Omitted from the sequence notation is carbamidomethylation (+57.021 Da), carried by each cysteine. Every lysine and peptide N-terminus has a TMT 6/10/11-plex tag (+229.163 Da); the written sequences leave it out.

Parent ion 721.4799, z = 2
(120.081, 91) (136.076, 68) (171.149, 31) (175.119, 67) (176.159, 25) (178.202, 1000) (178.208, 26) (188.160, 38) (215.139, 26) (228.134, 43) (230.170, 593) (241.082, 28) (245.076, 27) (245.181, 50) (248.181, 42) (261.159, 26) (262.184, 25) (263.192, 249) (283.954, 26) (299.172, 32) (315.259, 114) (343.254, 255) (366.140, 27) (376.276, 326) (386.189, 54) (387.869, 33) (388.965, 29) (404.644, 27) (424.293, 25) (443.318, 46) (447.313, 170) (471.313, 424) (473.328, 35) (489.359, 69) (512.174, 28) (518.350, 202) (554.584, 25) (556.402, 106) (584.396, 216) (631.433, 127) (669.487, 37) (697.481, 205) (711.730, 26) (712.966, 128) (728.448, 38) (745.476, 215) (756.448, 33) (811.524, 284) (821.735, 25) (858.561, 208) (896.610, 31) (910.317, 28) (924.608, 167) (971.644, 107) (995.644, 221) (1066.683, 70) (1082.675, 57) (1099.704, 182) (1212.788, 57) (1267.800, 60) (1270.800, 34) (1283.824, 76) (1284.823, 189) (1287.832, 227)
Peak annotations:
230.170  cleaved tag
471.313  b2
376.276  y1
811.524  b5
343.254  b1
995.644  b7
584.396  b3
745.476  y5
858.561  y6
697.481  b4
518.350  y3
1099.704  y8
447.313  y2
924.608  b6
712.966  parent-NH3^2
631.433  y4
315.259  a1
971.644  y7
556.402  a3
1066.683  b8
1082.675  y8-NH3
443.318  a2
228.134  int. LN
728.448  y5-NH3
669.487  a4
299.172  int. NLA
896.610  a6
Proposed sequence: LQILNLAAK [99%]
Chemical formula: C61[13C]8H122N14[15N]2O16 | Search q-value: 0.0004 | Protein match: AP-3 complex subunit beta-1 (Ap3b1, Q9Z1T1) | Protein positions: 535-543 | Measured neutral mass: 1440.945 Da | Order taken from the database: none

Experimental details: Material from Mus musculus was analysed. Proteins were digested with trypsin. Tandem mass spectra were obtained on Orbitrap Fusion Lumos by means of HCD fragmentation.